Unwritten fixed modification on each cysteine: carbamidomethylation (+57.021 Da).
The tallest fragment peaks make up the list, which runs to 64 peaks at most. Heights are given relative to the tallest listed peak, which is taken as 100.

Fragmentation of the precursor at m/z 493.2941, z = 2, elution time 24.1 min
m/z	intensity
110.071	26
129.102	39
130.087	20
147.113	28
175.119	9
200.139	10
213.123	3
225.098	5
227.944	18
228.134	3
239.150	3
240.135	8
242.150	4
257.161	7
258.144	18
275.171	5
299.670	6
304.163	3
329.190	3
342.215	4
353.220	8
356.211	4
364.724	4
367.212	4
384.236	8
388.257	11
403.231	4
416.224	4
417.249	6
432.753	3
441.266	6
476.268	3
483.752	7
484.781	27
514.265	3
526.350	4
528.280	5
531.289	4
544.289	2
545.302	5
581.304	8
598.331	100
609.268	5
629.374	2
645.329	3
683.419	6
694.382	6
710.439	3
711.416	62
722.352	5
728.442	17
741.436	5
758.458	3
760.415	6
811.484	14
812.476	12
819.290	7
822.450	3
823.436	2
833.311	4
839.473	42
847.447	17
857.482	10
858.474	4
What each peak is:
y1: 147.113
y2: 275.171
y3: 388.257
y6: 758.458
b2: 228.134
b3: 384.236
b5: 598.331
b5++: 299.670
b6: 711.416
b6++: 356.211
b7: 839.473
y1-H2O: 129.102
y1-NH3: 130.087
y2-H2O: 257.161
y2-NH3: 258.144
b3-NH3: 367.212
b5-NH3: 581.304
b7-NH3: 822.450
a2: 200.139
a6: 683.419
a7: 811.484
prec-NH3++: 484.781
internal LQ: 242.150
Proposed sequence: NLRVDLQK (95%)
PTMs: none
Error: +2.0 ppm
Bonds covered: 5 of 7
Precursor neutral mass: 984.574 Da
Order taken from the database: N1-L2, V4-D5

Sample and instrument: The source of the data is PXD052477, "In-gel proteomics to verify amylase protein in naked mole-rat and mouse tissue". Species in the dataset: Mus musculus and Heterocephalus glaber. Sample conditions: extract: in-gel tryptic digest. The proteins had been digested by trypsin. Instrument used: Orbitrap Exploris 480. Fragmentation used: HCD.